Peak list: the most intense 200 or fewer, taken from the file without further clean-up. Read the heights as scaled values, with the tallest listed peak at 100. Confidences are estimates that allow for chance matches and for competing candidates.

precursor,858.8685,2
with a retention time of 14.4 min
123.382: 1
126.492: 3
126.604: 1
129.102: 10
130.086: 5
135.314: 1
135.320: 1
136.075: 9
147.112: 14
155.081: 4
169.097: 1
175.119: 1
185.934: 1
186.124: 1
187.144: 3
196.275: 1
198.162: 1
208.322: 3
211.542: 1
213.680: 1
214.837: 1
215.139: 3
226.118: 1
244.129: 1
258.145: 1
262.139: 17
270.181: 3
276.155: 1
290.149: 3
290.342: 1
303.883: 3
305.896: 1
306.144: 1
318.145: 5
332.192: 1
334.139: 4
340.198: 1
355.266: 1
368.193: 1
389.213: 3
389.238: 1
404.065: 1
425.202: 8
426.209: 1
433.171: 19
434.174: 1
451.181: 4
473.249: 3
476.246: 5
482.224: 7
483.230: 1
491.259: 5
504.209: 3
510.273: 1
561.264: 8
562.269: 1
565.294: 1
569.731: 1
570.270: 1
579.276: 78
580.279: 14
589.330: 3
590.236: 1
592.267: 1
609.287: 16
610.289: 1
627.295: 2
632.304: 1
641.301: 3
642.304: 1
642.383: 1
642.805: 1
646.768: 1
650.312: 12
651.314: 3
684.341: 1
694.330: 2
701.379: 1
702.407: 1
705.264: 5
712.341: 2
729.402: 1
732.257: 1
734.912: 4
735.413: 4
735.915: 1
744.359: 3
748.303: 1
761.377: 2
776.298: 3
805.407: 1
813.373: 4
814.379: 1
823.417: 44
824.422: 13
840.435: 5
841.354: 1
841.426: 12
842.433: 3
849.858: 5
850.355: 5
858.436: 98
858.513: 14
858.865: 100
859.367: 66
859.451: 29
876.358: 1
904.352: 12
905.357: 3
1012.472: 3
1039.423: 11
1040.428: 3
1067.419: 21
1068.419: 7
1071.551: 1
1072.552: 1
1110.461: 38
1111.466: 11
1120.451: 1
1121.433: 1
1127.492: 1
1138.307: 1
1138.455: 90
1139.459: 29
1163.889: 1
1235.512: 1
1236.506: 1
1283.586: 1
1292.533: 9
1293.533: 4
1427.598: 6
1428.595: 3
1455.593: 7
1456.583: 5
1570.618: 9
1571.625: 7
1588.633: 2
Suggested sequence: GSC(+57.02)ERDAQYAPGYDK (99%)
Mods: carbamidomethylation on C3
Elemental formula: C71H105N21O27S
Precursor error: +0.9 ppm
Bonds covered: 10 of 14
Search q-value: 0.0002
Protein's organism: Homo sapiens
Observed mass: 1715.722 Da
Order not fixed by the main ion series: G1-R5
Peak annotations:
129.102 → y1-H2O
130.086 → y1-NH3
136.075 → imm(Y)
147.112 → y1
155.081 → int(PG)
169.097 → int(AP)
226.118 → int(APG)
244.129 → y2-H2O
262.139 → y2
318.145 → int(PGY)
425.202 → y3
426.209 → y3+i
433.171 → int(PGYD)
434.174 → int(PGYD)+i
482.224 → y4
483.230 → y4+i
561.264 → y5-H2O
562.269 → y5-H2O+i
569.731 → b10(2+)
579.276 → y5
580.279 → y5+i
590.236 → b5
632.304 → y6-H2O
646.768 → b12(2+)
650.312 → y6
651.314 → y6+i
705.264 → b6
748.303 → a7
776.298 → b7
813.373 → y7
814.379 → y7+i
849.858 → p-H2O(2+)
850.355 → p-H2O(2+)+i
858.865 → p(2+)
859.367 → p(2+)+i
876.358 → a8
904.352 → b8
905.357 → b8+i
1012.472 → y9
1039.423 → a9
1040.428 → a9+i
1067.419 → b9
1068.419 → b9+i
1110.461 → a10
1111.466 → a10+i
1120.451 → b10-H2O
1121.433 → b10-NH3
1127.492 → y10
1138.455 → b10
1139.459 → b10+i
1235.512 → b11
1236.506 → b11+i
1292.533 → b12
1293.533 → b12+i
1427.598 → a13
1428.595 → a13+i
1455.593 → b13
1570.618 → b14
1571.625 → b14+i

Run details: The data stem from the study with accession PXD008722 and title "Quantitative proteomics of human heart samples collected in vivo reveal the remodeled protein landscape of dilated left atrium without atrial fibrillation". The biological source of the sample is Homo sapiens. Conditions of this sample: material: right atrium biopsy; clinical group: mitral valve regurgitation; fraction: 9. Proteolysis: trypsin. Instrument: Q Exactive, HCD.